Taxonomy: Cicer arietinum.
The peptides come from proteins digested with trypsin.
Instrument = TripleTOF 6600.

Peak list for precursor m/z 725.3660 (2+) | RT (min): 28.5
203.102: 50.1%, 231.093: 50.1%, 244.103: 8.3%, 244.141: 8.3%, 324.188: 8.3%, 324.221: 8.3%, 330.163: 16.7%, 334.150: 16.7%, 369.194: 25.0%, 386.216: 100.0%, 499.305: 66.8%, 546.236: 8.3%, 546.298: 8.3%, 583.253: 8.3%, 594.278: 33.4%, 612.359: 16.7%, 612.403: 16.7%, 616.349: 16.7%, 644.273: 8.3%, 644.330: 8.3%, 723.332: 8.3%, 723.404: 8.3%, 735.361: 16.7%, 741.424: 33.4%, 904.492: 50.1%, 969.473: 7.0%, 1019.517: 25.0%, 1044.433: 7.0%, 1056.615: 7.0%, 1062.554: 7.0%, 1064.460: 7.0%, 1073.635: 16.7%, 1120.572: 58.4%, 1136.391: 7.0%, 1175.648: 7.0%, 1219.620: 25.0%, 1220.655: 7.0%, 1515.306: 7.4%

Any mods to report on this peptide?
No, none to report.

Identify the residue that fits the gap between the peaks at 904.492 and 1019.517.
Taking the difference yields 115.025, in agreement with aspartate (D), residue mass 115.027.

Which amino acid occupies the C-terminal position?
Arginine [R].

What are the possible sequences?
TEVTDYELIPGGR
Posterior probability: 99%
Other contenders: nothing close

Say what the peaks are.
203.102: a2 | 231.093: b2 | 330.163: b3 | 369.194: y4-NH3 | 386.216: y4 | 499.305: y5 | 546.236: b5 | 723.404: y7-H2O | 741.424: y7 | 904.492: y8 | 1019.517: y9 | 1120.572: y10 | 1219.620: y11

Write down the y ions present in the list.
y4, y5, y7, y8, y9, y10 and y11.

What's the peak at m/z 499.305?
Identity of m/z 499.305: y5 - the last 5 residues (IPGGR), charge 1+.

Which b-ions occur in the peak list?
b2, b3 and b5.